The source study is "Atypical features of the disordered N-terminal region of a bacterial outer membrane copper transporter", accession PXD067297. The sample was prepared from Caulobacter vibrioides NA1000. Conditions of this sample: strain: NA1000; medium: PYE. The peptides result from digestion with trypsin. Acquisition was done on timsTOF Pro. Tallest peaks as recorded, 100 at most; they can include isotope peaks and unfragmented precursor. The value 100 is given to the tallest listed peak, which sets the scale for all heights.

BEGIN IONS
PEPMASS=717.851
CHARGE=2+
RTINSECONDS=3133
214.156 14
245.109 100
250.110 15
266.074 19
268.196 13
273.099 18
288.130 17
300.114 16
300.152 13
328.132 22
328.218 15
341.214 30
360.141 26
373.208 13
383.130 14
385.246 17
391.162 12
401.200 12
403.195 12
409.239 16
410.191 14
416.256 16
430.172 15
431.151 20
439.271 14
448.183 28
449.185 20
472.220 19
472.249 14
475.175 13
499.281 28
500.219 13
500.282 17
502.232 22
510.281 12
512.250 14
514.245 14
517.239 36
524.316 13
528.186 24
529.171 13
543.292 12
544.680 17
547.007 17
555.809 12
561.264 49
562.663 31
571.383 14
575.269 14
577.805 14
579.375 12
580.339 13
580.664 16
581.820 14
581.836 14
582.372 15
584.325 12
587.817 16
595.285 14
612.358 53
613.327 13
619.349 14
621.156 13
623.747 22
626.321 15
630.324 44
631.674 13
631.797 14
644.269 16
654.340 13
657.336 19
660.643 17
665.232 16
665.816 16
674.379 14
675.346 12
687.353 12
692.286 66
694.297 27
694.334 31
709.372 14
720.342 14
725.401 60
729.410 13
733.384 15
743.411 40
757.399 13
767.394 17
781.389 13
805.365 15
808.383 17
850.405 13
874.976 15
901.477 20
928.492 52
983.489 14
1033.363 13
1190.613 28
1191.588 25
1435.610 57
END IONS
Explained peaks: 245.109 is y2, 341.214 is int VQL, 360.141 is y3, 391.162 is int QFD, 448.183 is int GQFD, 500.219 is b5-NH3, 517.239 is b5, 630.324 is b6, 692.286 is y6, 725.401 is b7-H2O, 743.411 is b7, 805.365 is y7, 928.492 is b9
Best candidate: AMSVQLLGQFDPE (0.99)
PTMs: none
Elemental formula: C63H99N15O21S
Calculated monoisotopic mass: 1433.6861 Da
Share of listed intensity explained: 26%
Protein match: Serine-pyruvate aminotransferase (CCNA_02687, A0A0H3CB84)
Order not fixed by the main ion series: A1-Q5, G8-Q9, P12-E13